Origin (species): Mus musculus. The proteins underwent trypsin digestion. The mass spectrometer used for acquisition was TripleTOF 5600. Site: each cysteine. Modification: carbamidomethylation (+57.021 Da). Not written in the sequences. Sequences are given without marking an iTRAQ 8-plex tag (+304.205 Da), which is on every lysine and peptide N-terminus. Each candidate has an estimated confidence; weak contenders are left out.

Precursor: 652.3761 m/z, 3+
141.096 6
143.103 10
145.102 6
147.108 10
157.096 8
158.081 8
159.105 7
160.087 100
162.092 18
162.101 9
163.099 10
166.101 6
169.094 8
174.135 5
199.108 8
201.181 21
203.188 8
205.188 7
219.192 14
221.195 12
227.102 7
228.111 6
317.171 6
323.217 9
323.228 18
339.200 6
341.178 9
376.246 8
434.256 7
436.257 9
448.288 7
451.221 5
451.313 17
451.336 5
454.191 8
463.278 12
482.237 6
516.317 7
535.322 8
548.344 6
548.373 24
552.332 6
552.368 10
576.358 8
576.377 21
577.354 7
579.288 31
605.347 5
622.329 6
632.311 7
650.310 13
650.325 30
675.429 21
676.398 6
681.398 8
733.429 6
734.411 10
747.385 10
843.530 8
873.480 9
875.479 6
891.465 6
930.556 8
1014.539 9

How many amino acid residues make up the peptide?
It has 13 residues.

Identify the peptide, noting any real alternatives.
TGLVVSSPTQETK
Confidence: 0.99
Also possible: n/a

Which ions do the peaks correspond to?
a3 548.373, b4 675.429, y1 451.313, b2 463.278, y2 552.368, b7-18 930.556, y3 681.398, b6-18 843.530, b3 576.358

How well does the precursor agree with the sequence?
Compared with the calculated m/z (652.3805), the error amounts to -6.7 ppm.

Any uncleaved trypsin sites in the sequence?
None were missed.